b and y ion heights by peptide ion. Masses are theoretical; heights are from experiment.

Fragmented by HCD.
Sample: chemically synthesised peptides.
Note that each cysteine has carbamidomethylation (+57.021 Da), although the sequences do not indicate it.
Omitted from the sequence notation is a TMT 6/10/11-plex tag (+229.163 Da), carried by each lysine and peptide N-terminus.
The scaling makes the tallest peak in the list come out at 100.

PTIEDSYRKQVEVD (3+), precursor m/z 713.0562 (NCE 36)
428.271	6	b2
541.355	6	b3
670.397	12	b4
676.872	100	y9++
734.386	12	y10++
785.424	50	b5
872.456	6	b6

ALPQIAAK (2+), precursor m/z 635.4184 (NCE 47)
301.207	100	b1
376.276	11	y1
414.291	37	b2
447.313	10	y2
511.344	2	b3
518.350	13	y3
631.434	11	y4
639.403	10	b4
752.487	2	b5
759.493	3	y5
856.545	13	y6

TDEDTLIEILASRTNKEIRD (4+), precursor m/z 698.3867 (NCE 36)
403.230	55	y3
446.245	12	b2
548.991	27	y12+++
575.287	10	b3
592.006	18	y13+++
629.700	21	y14+++
667.395	15	y15+++
674.381	18	y9++
690.314	61	b4
701.077	18	y16+++
709.899	26	y10++
766.441	38	y11++
782.434	13	y18+++
791.362	100	b5
796.772	52	b17+++
822.983	39	y12++
887.505	85	y13++
904.446	99	b6
944.047	43	y14++
1146.573	29	b8

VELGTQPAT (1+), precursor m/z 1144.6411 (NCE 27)
288.155	4	y3
329.239	6	b1
416.214	1	y4
458.281	14	b2
571.365	19	b3
628.387	11	b4
687.367	2	y7
729.434	22	b5
816.410	3	y8
857.493	100	b6
954.546	4	b7
1025.583	18	b8

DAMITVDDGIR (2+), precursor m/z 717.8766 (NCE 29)
175.119	20	y1
288.203	2	y2
345.224	100	y3
416.234	10	b2
460.251	58	y4
547.275	18	b3
575.278	2	y5
660.359	21	b4
674.347	3	y6
761.406	10	b5
775.394	8	y7
860.475	5	b6
888.479	4	y8
975.502	32	b7
1090.529	40	b8
1147.550	6	b9
1260.634	3	b10

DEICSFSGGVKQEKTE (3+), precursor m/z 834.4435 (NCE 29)
148.060	5	y1
345.197	100	b1
474.240	59	b2
587.324	39	b3
610.866	37	y6++
660.400	18	y7++
688.911	18	y8++
717.422	27	y9++
735.409	13	y4
747.354	20	b4
819.932	38	b11++
863.467	27	y5
877.988	18	y12++
883.961	21	b12++
948.482	30	b13++
958.003	42	y13++
981.455	9	b6
1014.545	32	y14++
1068.487	12	b7
1079.067	29	y15++
1182.530	12	b9
1220.725	14	y6
1281.598	7	b10

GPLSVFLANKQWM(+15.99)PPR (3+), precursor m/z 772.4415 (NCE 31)
175.119	21	y1
272.172	5	y2
287.192	50	b1
369.224	100	y3
497.328	16	b3
516.260	13	y4
584.361	24	b4
594.331	11	y7++
651.353	13	y8++
683.429	45	b5
686.872	16	y9++
702.339	13	y5
743.463	50	b10++
807.493	63	b11++
816.948	11	y11++
900.532	63	b12++
909.998	11	y13++
943.581	39	b7
974.050	97	b13++
1014.619	18	b8
1015.066	24	y15++
1071.103	24	b15++
1128.661	11	b9
1301.699	8	y8
1372.736	8	y9